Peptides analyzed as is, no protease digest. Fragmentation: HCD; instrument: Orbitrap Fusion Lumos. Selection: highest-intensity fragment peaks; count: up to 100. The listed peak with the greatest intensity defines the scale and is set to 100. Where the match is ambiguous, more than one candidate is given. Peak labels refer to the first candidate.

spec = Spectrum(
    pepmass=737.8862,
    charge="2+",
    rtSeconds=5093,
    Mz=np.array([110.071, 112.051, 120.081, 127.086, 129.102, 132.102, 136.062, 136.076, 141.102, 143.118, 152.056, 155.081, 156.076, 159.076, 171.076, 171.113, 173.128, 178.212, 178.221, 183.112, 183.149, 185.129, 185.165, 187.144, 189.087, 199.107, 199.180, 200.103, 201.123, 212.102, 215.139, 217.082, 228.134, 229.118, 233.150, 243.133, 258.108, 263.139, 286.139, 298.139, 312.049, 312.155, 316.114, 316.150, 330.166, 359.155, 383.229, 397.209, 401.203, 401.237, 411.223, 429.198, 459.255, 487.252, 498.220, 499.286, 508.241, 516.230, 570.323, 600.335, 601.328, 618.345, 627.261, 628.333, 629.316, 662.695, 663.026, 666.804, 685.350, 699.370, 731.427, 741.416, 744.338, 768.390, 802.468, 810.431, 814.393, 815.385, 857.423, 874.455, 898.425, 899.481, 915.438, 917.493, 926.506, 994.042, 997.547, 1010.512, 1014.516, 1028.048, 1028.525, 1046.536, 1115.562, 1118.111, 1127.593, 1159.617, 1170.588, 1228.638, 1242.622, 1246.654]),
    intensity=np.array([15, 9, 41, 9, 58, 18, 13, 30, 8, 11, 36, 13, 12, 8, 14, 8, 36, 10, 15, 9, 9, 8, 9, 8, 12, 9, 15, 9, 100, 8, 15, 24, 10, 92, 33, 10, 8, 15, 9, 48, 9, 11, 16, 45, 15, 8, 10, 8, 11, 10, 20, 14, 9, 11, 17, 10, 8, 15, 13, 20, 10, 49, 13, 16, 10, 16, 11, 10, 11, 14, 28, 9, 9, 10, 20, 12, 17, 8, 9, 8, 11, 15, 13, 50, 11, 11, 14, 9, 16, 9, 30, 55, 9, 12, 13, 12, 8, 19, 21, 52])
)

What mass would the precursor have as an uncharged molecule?
First m/z − 1.00728, then × 2: 1473.758 Da.

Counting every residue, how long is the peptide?
14 amino acid residues.

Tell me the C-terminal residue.
L/I, that is, leucine or isoleucine.

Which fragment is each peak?
y1 = 132.102; y2 = 233.150; y6 = 618.345; y7 = 731.427; y8 = 802.468; y9 = 917.493; y10 = 1046.536; y11 = 1159.617; y12 = 1246.654; b2 = 229.118; b3 = 316.150; b7 = 744.338; b8 = 857.423; b11 = 1127.593; b12 = 1242.622; y2-H2O = 215.139; y3-H2O = 330.166; y4-H2O = 401.203; y6-H2O = 600.335; y9-H2O = 899.481; y10-H2O = 1028.525; y12-H2O = 1228.638; b3-H2O = 298.139; b4-H2O = 411.223; a2 = 201.123; internal AL = 185.129; internal ES-CO = 189.087; internal ES = 217.082; internal IE = 243.133; internal AAD = 258.108; internal EDA = 316.114; internal AADT = 359.155; internal IEDA = 429.198

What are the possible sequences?
VESIEDALKAADTI (confidence 0.99)

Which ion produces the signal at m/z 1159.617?
m/z: 1159.617 | Ion: y11 | Description: the last 11 residues (IEDALKAADTI), charge 1+

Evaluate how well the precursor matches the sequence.
m/z calculated: 737.8854. Resulting error: +1.1 ppm.